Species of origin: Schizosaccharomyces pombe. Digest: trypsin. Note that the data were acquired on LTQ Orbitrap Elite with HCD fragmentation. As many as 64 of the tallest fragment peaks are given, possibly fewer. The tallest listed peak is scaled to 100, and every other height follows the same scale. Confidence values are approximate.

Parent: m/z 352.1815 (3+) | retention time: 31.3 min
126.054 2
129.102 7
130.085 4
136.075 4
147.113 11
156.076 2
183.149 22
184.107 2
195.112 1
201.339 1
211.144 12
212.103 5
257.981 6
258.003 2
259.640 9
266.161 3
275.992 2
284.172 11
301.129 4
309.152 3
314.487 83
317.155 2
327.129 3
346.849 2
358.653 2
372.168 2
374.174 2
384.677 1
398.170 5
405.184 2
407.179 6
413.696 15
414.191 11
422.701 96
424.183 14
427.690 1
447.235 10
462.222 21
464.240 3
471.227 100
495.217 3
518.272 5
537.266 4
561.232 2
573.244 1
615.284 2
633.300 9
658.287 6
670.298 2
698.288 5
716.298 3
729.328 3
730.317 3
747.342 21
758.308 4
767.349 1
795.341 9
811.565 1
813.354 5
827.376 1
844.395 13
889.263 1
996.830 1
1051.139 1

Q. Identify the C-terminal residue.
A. Lysine, i.e. K.

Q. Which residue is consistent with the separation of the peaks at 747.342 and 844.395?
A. Measured gap 97.053 versus residue mass 97.053: a match to proline (P).

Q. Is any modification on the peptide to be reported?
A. Nope.

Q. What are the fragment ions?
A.
* 147.113 = y1+
* 284.172 = y2+
* 447.235 = y3+
* 518.272 = y4+
* 259.640 = y4++
* 633.300 = y5+
* 317.155 = y5++
* 747.342 = y6+
* 374.174 = y6++
* 844.395 = y7+
* 422.701 = y7++
* 471.227 = y8++
* 314.487 = y8+++
* 211.144 = b2+
* 537.266 = b5+
* 129.102 = y1-H2O+
* 130.085 = y1-NH3+
* 266.161 = y2-H2O+
* 615.284 = y5-H2O+
* 729.328 = y6-H2O+
* 730.317 = y6-NH3+
* 827.376 = y7-NH3+
* 413.696 = y7-H2O++
* 414.191 = y7-NH3++
* 462.222 = y8-H2O++
* 183.149 = a2+
* 184.107 = int. PN-CO
* 195.112 = int. PP
* 212.103 = int. PN
* 301.129 = int. YH
* 327.129 = int. PND
* 372.168 = int. AYH
* 424.183 = int. PPND
* 495.217 = int. PPNDA
* 561.232 = int. PNDAY
* 658.287 = int. PPNDAY
* 698.288 = int. PNDAYH
* 136.075 = imm Y

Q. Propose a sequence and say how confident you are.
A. LPPNDAYHK
Confidence in the match: 99%